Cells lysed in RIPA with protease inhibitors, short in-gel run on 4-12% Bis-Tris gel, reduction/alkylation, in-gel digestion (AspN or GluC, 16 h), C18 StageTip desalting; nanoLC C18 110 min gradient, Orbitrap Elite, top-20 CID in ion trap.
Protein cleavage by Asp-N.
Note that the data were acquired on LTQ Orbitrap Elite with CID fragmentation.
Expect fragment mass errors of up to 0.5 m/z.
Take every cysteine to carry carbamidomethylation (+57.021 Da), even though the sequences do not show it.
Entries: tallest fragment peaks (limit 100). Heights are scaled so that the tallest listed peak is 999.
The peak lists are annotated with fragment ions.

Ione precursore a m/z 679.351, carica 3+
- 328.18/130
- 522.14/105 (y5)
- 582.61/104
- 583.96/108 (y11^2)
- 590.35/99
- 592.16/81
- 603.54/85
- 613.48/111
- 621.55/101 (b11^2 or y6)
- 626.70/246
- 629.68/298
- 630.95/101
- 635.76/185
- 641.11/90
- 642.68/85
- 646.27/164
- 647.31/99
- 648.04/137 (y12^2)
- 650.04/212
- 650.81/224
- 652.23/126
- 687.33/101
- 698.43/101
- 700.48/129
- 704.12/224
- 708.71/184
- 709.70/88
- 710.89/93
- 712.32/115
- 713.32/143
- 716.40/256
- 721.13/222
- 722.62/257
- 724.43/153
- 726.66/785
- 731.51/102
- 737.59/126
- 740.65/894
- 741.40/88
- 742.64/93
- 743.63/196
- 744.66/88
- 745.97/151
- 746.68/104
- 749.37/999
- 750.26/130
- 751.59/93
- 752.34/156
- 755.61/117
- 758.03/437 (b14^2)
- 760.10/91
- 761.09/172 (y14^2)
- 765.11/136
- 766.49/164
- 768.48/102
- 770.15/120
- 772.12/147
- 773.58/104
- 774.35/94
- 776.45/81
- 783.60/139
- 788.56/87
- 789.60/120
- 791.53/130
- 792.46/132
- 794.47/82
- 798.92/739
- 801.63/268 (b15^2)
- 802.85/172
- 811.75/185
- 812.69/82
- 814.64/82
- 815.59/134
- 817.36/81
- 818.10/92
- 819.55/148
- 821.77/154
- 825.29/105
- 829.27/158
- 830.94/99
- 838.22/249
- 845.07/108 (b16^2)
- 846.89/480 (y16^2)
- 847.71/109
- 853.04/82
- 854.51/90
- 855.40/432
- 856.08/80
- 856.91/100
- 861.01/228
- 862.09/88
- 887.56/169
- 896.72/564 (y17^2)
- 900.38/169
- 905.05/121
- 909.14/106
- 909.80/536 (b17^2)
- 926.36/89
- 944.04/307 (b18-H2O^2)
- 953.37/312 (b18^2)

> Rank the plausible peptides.
DEVATLLKEKNSSVSSESL [almost certain]